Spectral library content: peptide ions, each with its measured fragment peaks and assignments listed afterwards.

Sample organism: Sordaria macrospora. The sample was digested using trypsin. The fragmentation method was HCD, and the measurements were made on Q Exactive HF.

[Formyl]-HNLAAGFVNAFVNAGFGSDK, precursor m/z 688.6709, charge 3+
158.0923 9 NA-CO internal
166.0614 12 b1
169.0985 7
172.9596 7
177.1024 8
186.0874 23 NA internal
191.1182 6
214.1187 27 VN internal
219.1485 12
223.0880 8
240.1339 7
259.6425 7
280.1049 56 b2
285.1539 8 VNA internal
295.5003 7
305.0980 32
333.1550 14 NAF internal
334.0417 7
349.1719 12 y3
365.1922 11 a3
368.2769 7
393.1874 66 b3
406.1932 41 y4
464.2247 86 b4
535.2654 58 b5
553.2645 13 y5
574.2740 10 b6-H2O
592.2843 100 b6
610.2863 47 y6
681.3194 30 y7
682.3337 8
711.3510 47
739.3562 76 b7
741.3531 8
778.3426 8 y8-NH3
795.3646 89 y8
838.4153 27 b8
894.4299 58 y9
952.4575 16 b9
1023.4829 26 b10
1041.4957 37 y10
1112.5249 9 y11
1226.5731 8 y12
1336.1376 35
Certainty: strong, 85%

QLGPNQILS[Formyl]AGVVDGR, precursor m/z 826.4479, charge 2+
120.0811 16
129.1029 4
136.0761 18
147.1122 3
151.2422 3
173.1308 3
174.5722 3
175.1192 5 y1
197.1285 6
212.1031 20 PN internal
224.1031 5
232.1406 62 y2
269.1237 26 GPN internal
286.1519 4
287.1337 3
305.1072 11
323.1345 13
334.1770 7
340.1620 14 PNQ internal
347.1671 13 y3
380.1560 17
397.1832 5 GPNQ internal
408.2256 5
446.2344 20 y4
447.2461 4
448.2204 13
456.2407 3
465.2477 7
475.2254 4
493.2388 21 b5-NH3
510.2689 13 b5
602.3282 25 y6
604.2694 12
621.2996 72 b6-NH3
673.3632 7 y7
689.3661 6
706.3868 4
717.3552 7
734.3818 23 b7-NH3
770.3746 5 y8-H2O
788.3903 44 y8
847.3945 4
855.4651 19
901.4767 100 y9
911.4572 6
954.7250 4
1014.5574 43 y10
1125.5951 5 y11-NH3
1142.6160 14 y11
1330.2947 13
Certainty: strong, 90%

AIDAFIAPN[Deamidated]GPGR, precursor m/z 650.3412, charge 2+
91.0550 3
101.0717 9
102.0556 5
110.0720 34
120.0815 29 F immonium
129.1029 19
130.0867 10
136.0764 46
143.1185 14
147.1126 11
157.1343 38 a2
171.1135 55
173.1291 5
175.1199 11 y1
183.1492 4
185.1293 19 b2
187.1443 10
197.1287 12
199.1083 4
201.1242 4 ID-CO internal
207.1139 3
209.1037 9
211.1446 4
215.1392 9
219.1144 4 AF internal
223.1558 13
227.1033 3
229.1186 3 ID internal
242.1511 46
249.1610 4
251.1505 4
266.1613 14
284.1718 19
300.1559 37 b3
305.0848 8
327.2404 4
332.1960 4 AFI internal
334.1404 16 DAF internal
343.2010 4 a4
355.2096 9
359.0285 3
371.1960 18 b4
386.2161 100 y4
405.1782 19
447.2247 5 IDAF internal
468.2990 5
473.2402 4
490.2669 4 a5
501.2436 31 y5
518.2629 16 b5
539.3329 4
568.2494 4
580.2841 4
581.2770 4 y6-NH3
598.2980 40 y6
610.3669 13
669.3360 23 y7
773.4230 10
782.4200 32 y8
839.3934 4
929.4782 11 y9
938.4747 5
1000.5189 4 y10
1115.5569 9 y11
Certainty: very strong, 99%